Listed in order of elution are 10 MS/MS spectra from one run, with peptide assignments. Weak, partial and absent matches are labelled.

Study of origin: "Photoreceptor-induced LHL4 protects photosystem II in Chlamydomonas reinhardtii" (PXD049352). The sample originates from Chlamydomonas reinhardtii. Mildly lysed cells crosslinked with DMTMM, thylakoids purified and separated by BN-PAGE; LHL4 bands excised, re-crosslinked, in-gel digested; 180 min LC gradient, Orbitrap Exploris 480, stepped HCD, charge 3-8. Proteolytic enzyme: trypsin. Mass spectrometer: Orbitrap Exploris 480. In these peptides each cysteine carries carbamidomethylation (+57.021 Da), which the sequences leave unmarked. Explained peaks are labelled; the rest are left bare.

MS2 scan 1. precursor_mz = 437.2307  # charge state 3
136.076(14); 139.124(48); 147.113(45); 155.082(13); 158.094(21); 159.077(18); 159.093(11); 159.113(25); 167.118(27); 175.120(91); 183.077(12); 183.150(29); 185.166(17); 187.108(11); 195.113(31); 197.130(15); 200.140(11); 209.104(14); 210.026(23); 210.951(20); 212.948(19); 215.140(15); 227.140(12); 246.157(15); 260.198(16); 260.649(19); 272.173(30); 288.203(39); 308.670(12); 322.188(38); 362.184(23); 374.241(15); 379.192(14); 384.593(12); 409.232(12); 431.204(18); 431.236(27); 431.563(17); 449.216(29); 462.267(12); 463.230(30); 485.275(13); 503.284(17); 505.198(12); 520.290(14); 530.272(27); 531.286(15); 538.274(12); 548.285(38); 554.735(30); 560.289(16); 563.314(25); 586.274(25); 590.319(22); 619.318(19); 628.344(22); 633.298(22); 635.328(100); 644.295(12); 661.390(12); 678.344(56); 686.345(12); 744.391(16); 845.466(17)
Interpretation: not identified

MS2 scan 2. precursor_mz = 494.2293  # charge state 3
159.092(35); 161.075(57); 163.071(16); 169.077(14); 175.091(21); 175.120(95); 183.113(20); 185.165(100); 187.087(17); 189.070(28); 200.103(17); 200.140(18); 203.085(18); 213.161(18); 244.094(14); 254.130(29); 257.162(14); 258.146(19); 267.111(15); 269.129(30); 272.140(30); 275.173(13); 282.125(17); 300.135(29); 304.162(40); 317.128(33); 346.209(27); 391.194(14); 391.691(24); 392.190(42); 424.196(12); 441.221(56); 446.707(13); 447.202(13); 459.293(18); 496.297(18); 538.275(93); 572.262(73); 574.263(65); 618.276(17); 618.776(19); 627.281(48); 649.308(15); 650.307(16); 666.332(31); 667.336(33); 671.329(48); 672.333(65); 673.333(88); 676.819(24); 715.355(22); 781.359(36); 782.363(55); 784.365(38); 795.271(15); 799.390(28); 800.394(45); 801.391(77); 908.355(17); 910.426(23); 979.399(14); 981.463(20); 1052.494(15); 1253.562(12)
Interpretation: no confident match

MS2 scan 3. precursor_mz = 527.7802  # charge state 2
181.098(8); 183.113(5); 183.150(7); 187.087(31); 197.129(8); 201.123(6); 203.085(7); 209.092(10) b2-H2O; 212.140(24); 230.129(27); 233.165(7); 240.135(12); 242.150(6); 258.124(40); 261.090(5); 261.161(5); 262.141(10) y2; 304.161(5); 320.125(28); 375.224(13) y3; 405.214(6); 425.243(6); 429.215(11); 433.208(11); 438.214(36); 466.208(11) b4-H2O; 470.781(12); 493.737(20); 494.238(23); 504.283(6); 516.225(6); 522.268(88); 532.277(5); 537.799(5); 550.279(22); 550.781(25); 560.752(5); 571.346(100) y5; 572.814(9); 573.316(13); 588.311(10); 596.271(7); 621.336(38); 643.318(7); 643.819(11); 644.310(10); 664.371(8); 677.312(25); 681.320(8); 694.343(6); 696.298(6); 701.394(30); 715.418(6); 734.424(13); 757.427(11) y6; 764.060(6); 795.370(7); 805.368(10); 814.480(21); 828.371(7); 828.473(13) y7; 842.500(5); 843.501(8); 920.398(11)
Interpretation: EPAWPVIDK
P(correct): 80%
Runners-up: -
Another precursor seems to contribute: GDFLVPSYR (2+), giving b3 320.125, b4 433.208, y4 522.268, b5 532.277, y5 621.336, y6 734.424

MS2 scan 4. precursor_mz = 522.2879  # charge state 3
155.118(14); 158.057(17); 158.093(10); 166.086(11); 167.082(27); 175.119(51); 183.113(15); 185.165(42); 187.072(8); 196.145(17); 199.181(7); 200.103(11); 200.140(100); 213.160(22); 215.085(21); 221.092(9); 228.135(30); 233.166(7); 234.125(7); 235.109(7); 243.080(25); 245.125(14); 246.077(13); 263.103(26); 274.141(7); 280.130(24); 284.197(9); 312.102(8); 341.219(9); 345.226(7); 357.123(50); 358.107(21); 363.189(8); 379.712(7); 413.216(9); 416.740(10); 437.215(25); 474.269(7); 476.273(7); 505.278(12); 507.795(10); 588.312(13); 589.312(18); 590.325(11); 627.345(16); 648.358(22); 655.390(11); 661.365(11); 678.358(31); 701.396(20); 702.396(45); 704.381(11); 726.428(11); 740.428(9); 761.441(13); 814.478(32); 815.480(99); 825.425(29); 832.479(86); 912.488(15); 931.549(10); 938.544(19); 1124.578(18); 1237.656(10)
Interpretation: unassigned
Seems to contain ions of: NILLNEGIR (2+), giving y1 175.119, b2 228.135, b3 341.219, y3 345.226, y4 474.269, y5 588.312, y6 701.396, y7 814.478

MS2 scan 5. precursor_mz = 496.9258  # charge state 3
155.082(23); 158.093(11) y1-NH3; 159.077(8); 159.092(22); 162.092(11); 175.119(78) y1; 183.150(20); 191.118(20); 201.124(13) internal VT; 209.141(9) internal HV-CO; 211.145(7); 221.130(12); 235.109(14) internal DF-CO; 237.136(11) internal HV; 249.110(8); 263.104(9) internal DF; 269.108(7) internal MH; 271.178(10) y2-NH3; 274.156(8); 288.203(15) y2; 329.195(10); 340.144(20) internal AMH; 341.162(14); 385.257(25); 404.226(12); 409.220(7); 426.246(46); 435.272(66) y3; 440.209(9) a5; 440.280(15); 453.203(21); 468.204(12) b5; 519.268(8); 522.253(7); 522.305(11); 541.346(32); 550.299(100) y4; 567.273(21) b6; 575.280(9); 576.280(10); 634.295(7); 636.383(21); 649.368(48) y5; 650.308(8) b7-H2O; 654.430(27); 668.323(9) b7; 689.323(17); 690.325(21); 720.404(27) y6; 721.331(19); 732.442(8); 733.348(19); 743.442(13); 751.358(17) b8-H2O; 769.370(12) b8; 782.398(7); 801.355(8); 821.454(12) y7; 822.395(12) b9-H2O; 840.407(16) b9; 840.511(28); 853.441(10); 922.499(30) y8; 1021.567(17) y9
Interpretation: GAAMHVTTAVDFLR
P(correct): 99%
Runners-up: -

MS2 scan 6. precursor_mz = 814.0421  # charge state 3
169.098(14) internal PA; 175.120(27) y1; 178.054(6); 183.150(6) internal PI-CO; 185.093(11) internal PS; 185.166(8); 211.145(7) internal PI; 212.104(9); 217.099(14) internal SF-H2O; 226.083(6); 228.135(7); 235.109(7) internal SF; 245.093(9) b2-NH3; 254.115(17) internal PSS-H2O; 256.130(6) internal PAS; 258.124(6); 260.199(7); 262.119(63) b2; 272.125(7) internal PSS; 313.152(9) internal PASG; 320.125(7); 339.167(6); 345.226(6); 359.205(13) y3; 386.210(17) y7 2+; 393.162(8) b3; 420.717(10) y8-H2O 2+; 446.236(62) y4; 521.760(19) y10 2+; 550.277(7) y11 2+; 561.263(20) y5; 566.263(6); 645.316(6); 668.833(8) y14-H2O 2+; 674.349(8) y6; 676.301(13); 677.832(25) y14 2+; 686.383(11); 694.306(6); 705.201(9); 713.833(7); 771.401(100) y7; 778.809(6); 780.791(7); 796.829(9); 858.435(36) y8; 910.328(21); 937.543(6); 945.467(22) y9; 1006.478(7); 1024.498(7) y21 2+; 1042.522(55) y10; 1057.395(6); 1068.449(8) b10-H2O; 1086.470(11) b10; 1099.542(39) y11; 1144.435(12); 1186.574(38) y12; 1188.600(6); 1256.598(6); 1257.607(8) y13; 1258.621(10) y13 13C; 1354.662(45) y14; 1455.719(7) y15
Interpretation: FNMPSSSSFTPASGPSSPIDSPSR
P(correct): 99%
Runners-up: -

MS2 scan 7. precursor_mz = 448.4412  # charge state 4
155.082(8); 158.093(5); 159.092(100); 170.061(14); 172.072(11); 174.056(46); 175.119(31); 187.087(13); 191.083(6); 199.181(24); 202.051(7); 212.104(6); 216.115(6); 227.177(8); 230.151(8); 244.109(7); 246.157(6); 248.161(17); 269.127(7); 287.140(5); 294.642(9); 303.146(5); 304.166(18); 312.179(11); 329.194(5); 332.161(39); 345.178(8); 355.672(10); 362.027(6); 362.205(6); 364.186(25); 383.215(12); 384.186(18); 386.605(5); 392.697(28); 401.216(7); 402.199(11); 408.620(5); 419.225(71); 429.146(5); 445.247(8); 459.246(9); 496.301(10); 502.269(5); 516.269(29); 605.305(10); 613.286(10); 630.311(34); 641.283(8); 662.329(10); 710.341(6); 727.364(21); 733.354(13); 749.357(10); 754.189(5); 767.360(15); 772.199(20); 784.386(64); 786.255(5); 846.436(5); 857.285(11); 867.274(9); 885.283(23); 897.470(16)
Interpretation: unassigned

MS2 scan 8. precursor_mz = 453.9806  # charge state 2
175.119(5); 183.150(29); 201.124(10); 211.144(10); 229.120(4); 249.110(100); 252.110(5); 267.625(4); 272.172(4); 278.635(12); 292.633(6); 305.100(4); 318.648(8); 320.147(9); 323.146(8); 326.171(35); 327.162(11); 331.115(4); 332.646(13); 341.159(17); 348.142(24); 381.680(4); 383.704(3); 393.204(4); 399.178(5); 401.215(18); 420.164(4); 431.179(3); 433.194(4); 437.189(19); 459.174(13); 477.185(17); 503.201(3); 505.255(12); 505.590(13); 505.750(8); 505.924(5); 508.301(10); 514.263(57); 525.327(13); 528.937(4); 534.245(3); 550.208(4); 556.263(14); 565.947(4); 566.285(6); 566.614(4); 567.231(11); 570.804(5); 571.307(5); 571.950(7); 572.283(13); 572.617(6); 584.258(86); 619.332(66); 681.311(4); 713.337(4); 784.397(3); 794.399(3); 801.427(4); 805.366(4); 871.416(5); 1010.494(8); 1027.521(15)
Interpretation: unknown

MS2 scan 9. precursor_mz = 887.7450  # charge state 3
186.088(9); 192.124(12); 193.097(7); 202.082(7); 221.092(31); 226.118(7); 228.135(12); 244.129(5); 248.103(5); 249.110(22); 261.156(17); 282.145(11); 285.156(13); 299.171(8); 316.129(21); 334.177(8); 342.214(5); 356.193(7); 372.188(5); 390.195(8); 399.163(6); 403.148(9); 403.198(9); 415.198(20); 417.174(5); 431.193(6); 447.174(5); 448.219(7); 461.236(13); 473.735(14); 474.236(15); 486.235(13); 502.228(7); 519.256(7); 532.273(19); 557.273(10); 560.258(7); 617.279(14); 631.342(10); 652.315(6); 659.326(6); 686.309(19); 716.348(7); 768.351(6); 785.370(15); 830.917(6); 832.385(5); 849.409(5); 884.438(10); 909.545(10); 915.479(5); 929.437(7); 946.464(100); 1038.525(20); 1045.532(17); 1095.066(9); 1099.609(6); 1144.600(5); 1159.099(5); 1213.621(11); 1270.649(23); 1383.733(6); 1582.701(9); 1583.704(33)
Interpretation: unassigned

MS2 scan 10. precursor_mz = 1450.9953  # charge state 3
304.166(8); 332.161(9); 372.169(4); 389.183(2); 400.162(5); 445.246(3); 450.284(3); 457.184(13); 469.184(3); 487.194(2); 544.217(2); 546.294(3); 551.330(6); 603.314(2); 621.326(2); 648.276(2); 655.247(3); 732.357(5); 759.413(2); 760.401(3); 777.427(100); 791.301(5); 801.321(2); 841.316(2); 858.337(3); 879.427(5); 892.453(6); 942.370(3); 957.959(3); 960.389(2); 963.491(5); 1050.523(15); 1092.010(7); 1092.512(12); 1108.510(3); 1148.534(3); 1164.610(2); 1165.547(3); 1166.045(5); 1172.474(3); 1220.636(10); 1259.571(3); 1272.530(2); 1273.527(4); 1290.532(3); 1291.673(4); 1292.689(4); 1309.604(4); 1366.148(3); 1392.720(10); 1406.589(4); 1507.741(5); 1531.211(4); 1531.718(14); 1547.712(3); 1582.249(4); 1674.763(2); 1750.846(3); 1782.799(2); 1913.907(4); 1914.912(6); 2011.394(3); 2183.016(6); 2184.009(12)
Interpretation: no reliable match